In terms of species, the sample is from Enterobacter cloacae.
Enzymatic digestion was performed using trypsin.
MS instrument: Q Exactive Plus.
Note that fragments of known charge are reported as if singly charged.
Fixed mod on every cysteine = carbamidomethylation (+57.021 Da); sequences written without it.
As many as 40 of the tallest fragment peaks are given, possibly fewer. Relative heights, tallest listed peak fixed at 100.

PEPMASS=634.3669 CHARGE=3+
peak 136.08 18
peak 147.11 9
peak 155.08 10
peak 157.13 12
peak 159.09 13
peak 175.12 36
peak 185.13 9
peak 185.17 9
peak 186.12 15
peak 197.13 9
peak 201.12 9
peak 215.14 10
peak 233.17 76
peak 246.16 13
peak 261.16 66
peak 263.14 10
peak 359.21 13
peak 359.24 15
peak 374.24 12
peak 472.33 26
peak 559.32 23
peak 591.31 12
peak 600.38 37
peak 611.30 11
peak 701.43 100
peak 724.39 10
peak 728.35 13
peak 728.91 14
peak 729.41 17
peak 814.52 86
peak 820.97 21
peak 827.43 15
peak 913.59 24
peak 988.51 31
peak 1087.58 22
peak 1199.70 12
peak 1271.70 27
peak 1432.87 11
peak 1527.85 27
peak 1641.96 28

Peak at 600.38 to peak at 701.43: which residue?
The interval measures 101.05 and matches threonine (T), residue mass 101.05.

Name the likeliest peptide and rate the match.
LFLAGKDDQVLTQLIAR
Chance of being right: 99%

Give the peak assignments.
- 157.13: int. LA-CO
- 175.12: y(1)
- 185.13: int. LA
- 186.12: int. GK
- 197.13: int. LT-H2O
- 215.14: int. LT
- 233.17: a(2)
- 246.16: y(2)
- 261.16: b(2)
- 359.24: y(3)
- 374.24: b(3)
- 472.33: y(4)
- 600.38: y(5)
- 701.43: y(6)
- 728.91: y(13)^2+
- 729.41: y(13)^2+ iso1
- 814.52: y(7)
- 820.97: y(15)^2+
- 913.59: y(8)
- 988.51: b(9)
- 1087.58: b(10)
- 1271.70: y(11)
- 1527.85: y(14)

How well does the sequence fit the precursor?
Since the calculated m/z is 634.3667, the error works out to +0.4 ppm.

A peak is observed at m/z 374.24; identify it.
The annotation at m/z 374.24 is b(3), which stands for the first 3 residues (LFL), charge 1+.

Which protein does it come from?
UvrABC system protein C (uvrC, A0A4Q4A1Q2), residues 197 to 213 (shared; other genes: 1).

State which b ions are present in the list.
b2, b3, b9 and b10.